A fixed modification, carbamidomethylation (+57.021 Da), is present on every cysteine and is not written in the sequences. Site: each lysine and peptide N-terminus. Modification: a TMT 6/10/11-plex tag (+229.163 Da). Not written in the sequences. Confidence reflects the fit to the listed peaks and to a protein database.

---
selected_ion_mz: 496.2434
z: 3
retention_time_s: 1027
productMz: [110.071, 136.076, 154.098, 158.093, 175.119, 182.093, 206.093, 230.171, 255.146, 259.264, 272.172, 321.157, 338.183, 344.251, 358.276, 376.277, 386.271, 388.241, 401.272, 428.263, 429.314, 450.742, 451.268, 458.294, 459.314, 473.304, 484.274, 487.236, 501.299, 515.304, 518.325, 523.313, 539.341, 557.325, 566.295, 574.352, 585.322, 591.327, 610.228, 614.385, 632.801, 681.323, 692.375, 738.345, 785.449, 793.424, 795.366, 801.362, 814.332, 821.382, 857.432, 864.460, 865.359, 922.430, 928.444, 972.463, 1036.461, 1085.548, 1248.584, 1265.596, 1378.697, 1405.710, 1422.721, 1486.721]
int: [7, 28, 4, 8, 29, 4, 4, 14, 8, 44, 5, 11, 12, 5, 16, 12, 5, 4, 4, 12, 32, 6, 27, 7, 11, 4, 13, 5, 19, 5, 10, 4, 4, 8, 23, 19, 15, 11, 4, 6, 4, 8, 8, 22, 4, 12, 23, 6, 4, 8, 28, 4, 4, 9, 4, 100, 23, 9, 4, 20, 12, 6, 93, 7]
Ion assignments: 136.076 = imm Y | 158.093 = y1-NH3 | 175.119 = y1 | 230.171 = intact tag | 321.157 = y2-NH3 | 338.183 = y2 | 358.276 = a1 | 386.271 = b1 | 451.268 = y3 | 473.304 = a2 | 484.274 = b2-NH3 | 501.299 = b2 | 566.295 = y4 | 574.352 = a3 | 585.322 = b3-NH3 | 681.323 = y5 | 738.345 = y6 | 821.382 = y7-CH4SO | 857.432 = b6-CH4SO | 922.430 = y8-CH4SO | 972.463 = b7-CH4SO | 1036.461 = b7 | 1085.548 = b8-CH4SO | 1486.721 = precursor
Suggested sequence: RDTM[Oxidation]GDDIYR
Posterior probability: 0.99
Modifications: oxidation on M4; Formula: C58[13C]4H100N17[15N]O22S; Error: -0.1 ppm; Matched intensity: 51%; Cleavages seen: 8 of 9; Organism: Bacillus subtilis

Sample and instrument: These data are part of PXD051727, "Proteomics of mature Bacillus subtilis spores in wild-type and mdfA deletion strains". The analysed material came from Bacillus subtilis PY79. Recorded for this sample: strain: PY79; material: mature spores; extract: high pH reversed-phase peptide fraction; fraction: 1. The enzyme used for digestion was trypsin. The spectra were recorded on Orbitrap Fusion.